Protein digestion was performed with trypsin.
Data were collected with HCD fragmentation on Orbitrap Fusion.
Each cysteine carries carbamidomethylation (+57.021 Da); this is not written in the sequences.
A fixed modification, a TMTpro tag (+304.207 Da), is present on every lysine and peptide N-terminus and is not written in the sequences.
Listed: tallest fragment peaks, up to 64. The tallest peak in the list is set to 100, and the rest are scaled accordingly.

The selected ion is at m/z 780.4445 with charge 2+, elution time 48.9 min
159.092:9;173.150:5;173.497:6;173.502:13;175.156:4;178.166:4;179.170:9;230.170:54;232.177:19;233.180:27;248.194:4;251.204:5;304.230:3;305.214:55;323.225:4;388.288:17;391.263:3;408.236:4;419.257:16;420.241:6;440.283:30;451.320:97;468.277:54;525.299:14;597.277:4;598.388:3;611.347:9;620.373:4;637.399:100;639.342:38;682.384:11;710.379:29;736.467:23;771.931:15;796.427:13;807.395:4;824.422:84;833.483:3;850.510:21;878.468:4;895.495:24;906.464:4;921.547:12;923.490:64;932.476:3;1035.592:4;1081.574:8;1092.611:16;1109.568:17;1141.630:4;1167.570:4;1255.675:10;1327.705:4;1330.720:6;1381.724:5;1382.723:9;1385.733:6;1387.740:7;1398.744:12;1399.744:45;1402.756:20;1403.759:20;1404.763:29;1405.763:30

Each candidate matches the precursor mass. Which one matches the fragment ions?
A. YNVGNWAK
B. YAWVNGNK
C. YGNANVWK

It is C, YGNANVWK.

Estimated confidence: confident, 99%
Ions assigned: imm. W at 159.092, intact tag at 305.214, a1 at 440.283, y1 at 451.320, b1 at 468.277, b2 at 525.299, a3 at 611.347, y2-NH3 at 620.373, y2 at 637.399, b3 at 639.342, a4 at 682.384, b4 at 710.379, y3 at 736.467, parent-NH3 2+ at 771.931, a5 at 796.427, b5-NH3 at 807.395, b5 at 824.422, y4-NH3 at 833.483, y4 at 850.510, a6 at 895.495, b6-NH3 at 906.464, y5 at 921.547, b6 at 923.490, y6 at 1035.592, a7 at 1081.574, y7 at 1092.611, b7 at 1109.568